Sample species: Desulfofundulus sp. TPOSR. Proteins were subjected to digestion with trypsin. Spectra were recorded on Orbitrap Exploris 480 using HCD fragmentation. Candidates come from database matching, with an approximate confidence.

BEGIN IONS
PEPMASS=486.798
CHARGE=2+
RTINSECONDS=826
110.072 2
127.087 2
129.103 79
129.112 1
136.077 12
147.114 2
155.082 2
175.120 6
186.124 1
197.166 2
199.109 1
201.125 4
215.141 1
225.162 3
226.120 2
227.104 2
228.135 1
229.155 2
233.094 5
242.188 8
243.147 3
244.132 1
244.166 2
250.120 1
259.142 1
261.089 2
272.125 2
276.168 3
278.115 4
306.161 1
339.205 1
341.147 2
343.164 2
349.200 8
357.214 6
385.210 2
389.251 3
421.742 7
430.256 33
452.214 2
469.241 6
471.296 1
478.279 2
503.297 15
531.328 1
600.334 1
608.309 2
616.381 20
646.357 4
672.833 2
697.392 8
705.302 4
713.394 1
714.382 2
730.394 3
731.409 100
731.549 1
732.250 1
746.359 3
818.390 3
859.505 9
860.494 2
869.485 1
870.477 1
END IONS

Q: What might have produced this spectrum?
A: LKDINITR (0.99)

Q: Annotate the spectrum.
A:
* 731.409 = y6
* 430.256 = y7²⁺
* 616.381 = y5
* 503.297 = y4
* 859.505 = y7
* 242.188 = b2
* 421.742 = y7-NH3²⁺
* 357.214 = b3
* 175.120 = y1
* 389.251 = y3
* 243.147 = y4-H2O²⁺
* 225.162 = b2-NH3
* 276.168 = y2
* 714.382 = y6-NH3
* 343.164 = internal-DIN
* 339.205 = b3-H2O
* 244.132 = internal-KD
* 215.141 = internal-IT
* 259.142 = y2-NH3
* 713.394 = y6-H2O
* 228.135 = internal-IN

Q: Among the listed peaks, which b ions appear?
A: b2 and b3.